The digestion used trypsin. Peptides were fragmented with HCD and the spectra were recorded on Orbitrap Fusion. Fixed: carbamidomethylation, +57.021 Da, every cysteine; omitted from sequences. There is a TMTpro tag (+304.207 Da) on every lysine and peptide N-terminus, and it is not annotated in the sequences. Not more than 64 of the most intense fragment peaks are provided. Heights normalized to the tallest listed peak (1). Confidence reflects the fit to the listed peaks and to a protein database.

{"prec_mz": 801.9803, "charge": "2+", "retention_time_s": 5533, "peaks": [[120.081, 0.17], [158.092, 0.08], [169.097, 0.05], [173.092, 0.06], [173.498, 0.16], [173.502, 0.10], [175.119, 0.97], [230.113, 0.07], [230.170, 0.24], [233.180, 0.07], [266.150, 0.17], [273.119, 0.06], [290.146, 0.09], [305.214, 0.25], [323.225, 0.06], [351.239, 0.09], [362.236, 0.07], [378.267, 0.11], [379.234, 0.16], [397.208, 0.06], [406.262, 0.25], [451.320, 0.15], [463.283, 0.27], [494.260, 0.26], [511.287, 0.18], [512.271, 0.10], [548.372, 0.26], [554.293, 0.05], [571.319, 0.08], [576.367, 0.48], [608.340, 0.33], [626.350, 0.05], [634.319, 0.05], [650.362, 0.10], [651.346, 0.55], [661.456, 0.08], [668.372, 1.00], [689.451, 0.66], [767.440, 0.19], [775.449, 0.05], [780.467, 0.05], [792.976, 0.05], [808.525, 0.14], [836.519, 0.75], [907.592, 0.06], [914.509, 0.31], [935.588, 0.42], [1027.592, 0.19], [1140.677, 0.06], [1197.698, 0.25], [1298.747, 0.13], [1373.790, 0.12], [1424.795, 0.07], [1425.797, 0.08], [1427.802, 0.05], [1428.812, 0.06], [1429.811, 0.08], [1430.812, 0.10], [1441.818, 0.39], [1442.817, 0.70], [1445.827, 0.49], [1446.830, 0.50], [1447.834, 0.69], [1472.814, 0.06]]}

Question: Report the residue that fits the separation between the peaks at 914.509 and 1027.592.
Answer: The residue mass of leucine or isoleucine (L/I) is 113.084, which matches the gap of 113.083.

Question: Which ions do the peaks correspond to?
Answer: 175.119 = y1 +R; 290.146 = y2 +D; 571.319 = y5 +PAI; 668.372 = y6 +P; 767.440 = y7 +V; 914.509 = y8 +F; 1027.592 = y9 +L; 1140.677 = y10 +L; 1197.698 = y11 +G; 406.262 = b1 +T; 463.283 = b2 +G; 576.367 = b3 +L; 689.451 = b4 +L; 836.519 = b5 +F; 935.588 = b6 +V; 158.092 = y1-NH3; 273.119 = y2-NH3; 554.293 = y5-NH3; 650.362 = y6-H2O; 651.346 = y6-NH3; 378.267 = a1; 548.372 = a3; 661.456 = a4; 808.525 = a5; 907.592 = a6; 792.976 = parent-H2O++; 169.097 = int PA; 266.150 = int PPA; 379.234 = int PPAI; 397.208 = int PAID; 494.260 = int PPAID; 120.081 = imm. F; 305.214 = tag ion

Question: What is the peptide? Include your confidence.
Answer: TGLLFVPPAIDR
ID confidence: high, 99%

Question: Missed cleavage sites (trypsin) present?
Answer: Missed sites: 0.

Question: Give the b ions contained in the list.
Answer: b1, b2, b3, b4, b5 and b6.